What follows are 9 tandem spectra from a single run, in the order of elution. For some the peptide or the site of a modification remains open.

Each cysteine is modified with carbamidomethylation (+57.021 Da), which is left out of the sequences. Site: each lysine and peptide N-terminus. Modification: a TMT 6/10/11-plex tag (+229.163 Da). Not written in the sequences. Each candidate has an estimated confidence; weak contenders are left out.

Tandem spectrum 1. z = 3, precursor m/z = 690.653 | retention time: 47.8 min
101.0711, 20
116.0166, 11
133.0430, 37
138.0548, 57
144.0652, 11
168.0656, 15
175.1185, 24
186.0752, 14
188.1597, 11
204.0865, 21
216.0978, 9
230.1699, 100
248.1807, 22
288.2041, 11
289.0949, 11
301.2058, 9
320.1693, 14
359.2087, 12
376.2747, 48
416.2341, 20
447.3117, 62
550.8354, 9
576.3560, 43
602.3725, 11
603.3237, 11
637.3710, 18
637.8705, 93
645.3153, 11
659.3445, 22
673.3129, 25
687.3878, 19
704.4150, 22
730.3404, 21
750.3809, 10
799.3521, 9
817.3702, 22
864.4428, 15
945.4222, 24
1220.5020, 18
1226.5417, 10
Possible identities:
1. EGPCGSQCTCQEAK: 0.99
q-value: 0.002
Protein match: VWFD domain-containing protein (F6WJD5)
Annotation: 101.0711: Q immonium, 133.0430: C(cam) immonium, 230.1699: cleaved tag, 359.2087: b1, 376.2747: y1, 416.2341: b2, 447.3117: y2, 576.3560: y3, 673.3129: b4, 687.3878: y4-NH3, 704.4150: y4, 730.3404: b5, 799.3521: b6-H2O, 817.3702: b6, 864.4428: y5, 945.4222: b7

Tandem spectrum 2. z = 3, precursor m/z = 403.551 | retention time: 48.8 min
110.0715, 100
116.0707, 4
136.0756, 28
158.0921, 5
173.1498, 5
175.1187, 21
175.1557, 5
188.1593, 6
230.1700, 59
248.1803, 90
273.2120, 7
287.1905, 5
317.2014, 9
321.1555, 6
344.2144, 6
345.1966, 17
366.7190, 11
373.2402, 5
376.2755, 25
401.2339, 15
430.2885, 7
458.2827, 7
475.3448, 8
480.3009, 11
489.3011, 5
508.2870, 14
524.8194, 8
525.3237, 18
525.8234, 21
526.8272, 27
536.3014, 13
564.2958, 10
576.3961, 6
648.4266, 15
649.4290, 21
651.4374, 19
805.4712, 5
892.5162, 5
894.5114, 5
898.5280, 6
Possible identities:
1. GNYHAVYR: 0.98
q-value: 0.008
Protein match: EF-hand domain-containing protein (A0A3Q2I6I4)
Annotation: 110.0715: H immonium, 136.0756: Y immonium, 158.0921: y1-NH3, 175.1187: y1, 230.1700: cleaved tag, 287.1905: b1, 321.1555: y2-NH3, 373.2402: a2, 401.2339: b2, 508.2870: y4, 536.3014: a3, 564.2958: b3

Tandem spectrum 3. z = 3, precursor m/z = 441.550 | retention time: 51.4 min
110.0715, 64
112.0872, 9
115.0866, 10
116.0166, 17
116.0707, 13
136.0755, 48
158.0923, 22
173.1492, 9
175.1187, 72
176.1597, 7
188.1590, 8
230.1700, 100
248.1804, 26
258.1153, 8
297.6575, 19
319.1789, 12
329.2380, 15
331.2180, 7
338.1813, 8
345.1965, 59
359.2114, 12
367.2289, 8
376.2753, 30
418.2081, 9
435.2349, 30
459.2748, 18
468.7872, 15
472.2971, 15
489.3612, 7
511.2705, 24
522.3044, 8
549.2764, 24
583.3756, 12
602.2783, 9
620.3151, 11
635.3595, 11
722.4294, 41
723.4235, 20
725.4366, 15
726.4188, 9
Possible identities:
1. DPCTANPYR: 0.99
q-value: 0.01
Protein match: VWFD domain-containing protein (A0A3Q2HF40)
Annotation: 112.0872: R-NH3 immonium, 136.0755: Y immonium, 158.0923: y1-NH3, 175.1187: y1, 230.1700: cleaved tag, 338.1813: y2, 345.1965: b1, 418.2081: y3-NH3, 435.2349: y3, 549.2764: y4, 602.2783: b3, 620.3151: y5

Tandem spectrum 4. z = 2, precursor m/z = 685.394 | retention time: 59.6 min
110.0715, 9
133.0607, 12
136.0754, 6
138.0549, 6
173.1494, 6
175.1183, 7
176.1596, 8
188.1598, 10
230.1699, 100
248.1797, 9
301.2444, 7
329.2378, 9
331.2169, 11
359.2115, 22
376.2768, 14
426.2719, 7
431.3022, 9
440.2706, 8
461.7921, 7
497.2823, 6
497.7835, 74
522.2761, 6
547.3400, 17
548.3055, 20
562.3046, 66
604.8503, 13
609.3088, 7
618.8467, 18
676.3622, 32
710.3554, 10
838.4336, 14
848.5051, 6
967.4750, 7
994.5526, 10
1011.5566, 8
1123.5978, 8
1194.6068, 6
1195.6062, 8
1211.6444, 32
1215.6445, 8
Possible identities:
1. EYSTIGNK: 0.99
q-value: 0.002
Protein match: Lipocalin/cytosolic fatty-acid binding domain-containing protein (LOC100050100, A0A9L0RPN5)
Annotation: 136.0754: Y immonium, 230.1699: cleaved tag, 331.2169: a1, 359.2115: b1, 376.2768: y1, 497.2823: y7-H2O 2+, 522.2761: b2, 547.3400: y3, 609.3088: b3, 710.3554: b4, 848.5051: y6

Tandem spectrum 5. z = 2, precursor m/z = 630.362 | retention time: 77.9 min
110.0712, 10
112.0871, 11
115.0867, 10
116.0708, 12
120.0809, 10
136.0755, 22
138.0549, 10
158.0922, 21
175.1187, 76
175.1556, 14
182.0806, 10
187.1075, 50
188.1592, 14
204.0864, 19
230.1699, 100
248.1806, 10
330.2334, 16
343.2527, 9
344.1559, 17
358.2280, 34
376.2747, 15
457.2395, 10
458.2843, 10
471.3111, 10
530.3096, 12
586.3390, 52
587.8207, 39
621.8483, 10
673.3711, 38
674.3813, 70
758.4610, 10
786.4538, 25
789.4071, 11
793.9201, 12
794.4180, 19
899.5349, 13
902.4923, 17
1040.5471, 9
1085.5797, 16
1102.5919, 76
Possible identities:
1. QLDSILGER: 0.75
2. QLDSLLGER: 0.25
Mass alone cannot separate the I and L versions.
Annotation for the first candidate: 112.0871: R-NH3 immonium, 158.0922: y1-NH3, 175.1187: y1, 230.1699: cleaved tag, 330.2334: a1, 344.1559: y3-NH3, 358.2280: b1, 457.2395: y4-NH3, 471.3111: b2, 586.3390: b3, 621.8483: parent-NH3 2+, 673.3711: b4, 674.3813: y6, 758.4610: a5, 786.4538: b5, 789.4071: y7, 899.5349: b6, 902.4923: y8

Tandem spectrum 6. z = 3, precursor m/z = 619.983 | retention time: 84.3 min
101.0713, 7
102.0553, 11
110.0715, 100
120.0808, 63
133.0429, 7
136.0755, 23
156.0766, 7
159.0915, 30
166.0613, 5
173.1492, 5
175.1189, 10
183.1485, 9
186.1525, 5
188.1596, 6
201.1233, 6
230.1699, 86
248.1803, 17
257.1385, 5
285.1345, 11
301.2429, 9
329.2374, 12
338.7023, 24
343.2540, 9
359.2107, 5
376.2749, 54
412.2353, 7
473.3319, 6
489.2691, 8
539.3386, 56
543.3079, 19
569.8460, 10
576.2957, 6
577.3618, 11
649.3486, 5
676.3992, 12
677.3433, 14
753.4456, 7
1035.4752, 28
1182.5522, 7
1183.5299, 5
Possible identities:
1. VCSTWGDFHYK: 0.99
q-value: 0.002
Annotation: 110.0715: H immonium, 120.0808: F immonium, 133.0429: C(cam) immonium, 136.0755: Y immonium, 159.0915: W immonium, 230.1699: cleaved tag, 257.1385: internal-FH-CO, 285.1345: internal-FH, 301.2429: a1, 329.2374: b1, 338.7023: y3 2+, 376.2749: y1, 412.2353: y4 2+, 489.2691: b2, 539.3386: y2, 576.2957: b3, 649.3486: a4, 676.3992: y3, 677.3433: b4, 1035.4752: b7, 1182.5522: b8

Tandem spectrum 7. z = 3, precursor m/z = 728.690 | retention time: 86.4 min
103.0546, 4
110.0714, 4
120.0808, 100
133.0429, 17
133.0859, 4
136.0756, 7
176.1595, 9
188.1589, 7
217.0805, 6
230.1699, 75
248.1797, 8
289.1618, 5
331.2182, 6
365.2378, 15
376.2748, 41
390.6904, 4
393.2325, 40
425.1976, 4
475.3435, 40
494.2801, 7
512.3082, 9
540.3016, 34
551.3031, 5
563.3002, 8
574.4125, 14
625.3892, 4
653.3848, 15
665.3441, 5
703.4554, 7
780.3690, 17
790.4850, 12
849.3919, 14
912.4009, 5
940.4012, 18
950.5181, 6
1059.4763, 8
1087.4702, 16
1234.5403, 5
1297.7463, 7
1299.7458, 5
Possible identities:
1. TYGNDCFFCSEVVK: 0.99
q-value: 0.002
Protein match: Serine peptidase inhibitor Kazal type 9 (SPINK9, A0A3Q2GVS1)
Annotation: 120.0808: F immonium, 133.0429: C(cam) immonium, 136.0756: Y immonium, 217.0805: internal-SE, 230.1699: cleaved tag, 331.2182: b1, 376.2748: y1, 475.3435: y2, 494.2801: b2, 551.3031: b3, 574.4125: y3, 665.3441: b4, 703.4554: y4, 780.3690: b5, 790.4850: y5, 912.4009: a6, 940.4012: b6, 950.5181: y6, 1059.4763: a7, 1087.4702: b7, 1234.5403: b8

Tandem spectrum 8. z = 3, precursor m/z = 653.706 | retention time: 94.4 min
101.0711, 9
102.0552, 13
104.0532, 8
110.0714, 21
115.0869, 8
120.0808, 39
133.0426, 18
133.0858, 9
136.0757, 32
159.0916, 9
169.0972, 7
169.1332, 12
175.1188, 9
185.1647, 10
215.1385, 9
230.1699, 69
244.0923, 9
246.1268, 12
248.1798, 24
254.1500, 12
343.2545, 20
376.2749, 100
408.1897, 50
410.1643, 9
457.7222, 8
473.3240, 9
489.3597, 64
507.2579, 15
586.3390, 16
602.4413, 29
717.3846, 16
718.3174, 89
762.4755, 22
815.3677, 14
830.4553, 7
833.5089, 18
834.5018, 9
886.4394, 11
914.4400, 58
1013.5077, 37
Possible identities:
1. NDSGDPVVIACLIK: 0.99
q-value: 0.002
Annotation: 133.0426: C(cam) immonium, 230.1699: cleaved tag, 376.2749: y1, 489.3597: y2, 602.4413: y3, 718.3174: b5, 762.4755: y4, 815.3677: b6, 833.5089: y5, 886.4394: a7, 914.4400: b7, 1013.5077: b8

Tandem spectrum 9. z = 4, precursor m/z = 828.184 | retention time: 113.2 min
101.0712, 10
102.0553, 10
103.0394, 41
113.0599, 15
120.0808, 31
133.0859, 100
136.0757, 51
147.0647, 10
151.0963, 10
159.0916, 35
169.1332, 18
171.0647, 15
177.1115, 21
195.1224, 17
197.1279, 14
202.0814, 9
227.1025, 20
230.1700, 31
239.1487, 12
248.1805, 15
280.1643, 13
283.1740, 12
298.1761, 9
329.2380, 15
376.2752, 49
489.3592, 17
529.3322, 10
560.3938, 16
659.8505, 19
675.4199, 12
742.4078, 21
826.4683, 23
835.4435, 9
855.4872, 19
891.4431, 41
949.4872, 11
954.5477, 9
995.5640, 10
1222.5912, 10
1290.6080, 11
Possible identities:
1. VPVGCLVSNYFPEPVTVSWNCDALK: 0.90
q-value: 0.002
Protein match: Immunoglobulin heavy constant mu (IGHM, H9GZQ9)
Annotation: 102.0553: E immonium, 120.0808: F immonium, 136.0757: Y immonium, 159.0916: W immonium, 230.1700: cleaved tag, 280.1643: internal-PVT-H2O, 298.1761: internal-PVT, 329.2380: b1, 376.2752: y1, 489.3592: y2, 560.3938: y3, 675.4199: y4, 742.4078: b5, 835.4435: y5, 855.4872: b6, 949.4872: y6, 954.5477: b7, 1222.5912: y8

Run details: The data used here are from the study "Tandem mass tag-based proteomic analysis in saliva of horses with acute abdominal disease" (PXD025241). Organism(s): Equus caballus. The study asks how the salivary proteome of horses changes with acute abdominal disease, to find possible biomarkers. Saliva from diseased horses and healthy horses was labelled with TMT 6-plex and run in multiplexed sets, each containing a pooled internal standard. Saliva collected by Salivette; acetone precipitation, DTT reduction, iodoacetamide alkylation, trypsin digestion, TMT 6-plex labelling with pooled internal standard; nano-LC (UltiMate 3000 RSLCnano) with Q Exactive Plus MS/MS. Sample conditions: material: saliva; mixed conditions: acute abdominal disease and healthy horses with pooled internal standard. Digestion: trypsin. Spectrometer: Q Exactive Plus.